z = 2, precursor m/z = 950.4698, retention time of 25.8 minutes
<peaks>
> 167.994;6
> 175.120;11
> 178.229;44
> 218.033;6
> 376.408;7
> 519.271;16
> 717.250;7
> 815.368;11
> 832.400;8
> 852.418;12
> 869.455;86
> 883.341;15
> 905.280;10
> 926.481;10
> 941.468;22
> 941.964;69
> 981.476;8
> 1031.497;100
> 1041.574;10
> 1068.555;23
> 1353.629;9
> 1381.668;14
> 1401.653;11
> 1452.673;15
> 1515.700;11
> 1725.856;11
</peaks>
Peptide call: RVENAIADGAAPSEAWSR
Confidence in the match: 0.90
Modified residues: none | Chemical formula: C80H126N26O28 | Mass error: +0.8 ppm | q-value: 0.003 | Observed mass: 1898.925 Da | Residues whose order the peaks leave open: R1-E3, A5-D8, P12-E14, A15-S17
Fragment annotation: y10 (1031.50); b8 (869.46); parent-NH3++ (941.96); b11 (1068.56); parent-H2O++ (941.47); y4 (519.27); b14 (1381.67); b8-NH3 (852.42); y15 (1515.70); y1 (175.12); y14 (1401.65); y7-NH3 (815.37); b17 (1725.86); b9 (926.48); y7 (832.40)

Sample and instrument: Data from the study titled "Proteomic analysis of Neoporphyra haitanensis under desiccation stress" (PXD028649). Biological source: Pyropia haitanensis. The sample: material: thalli; treatment: desiccation to 5% relative water content. Digest: trypsin. Fragmentation by HCD; spectra measured on Orbitrap Fusion Lumos.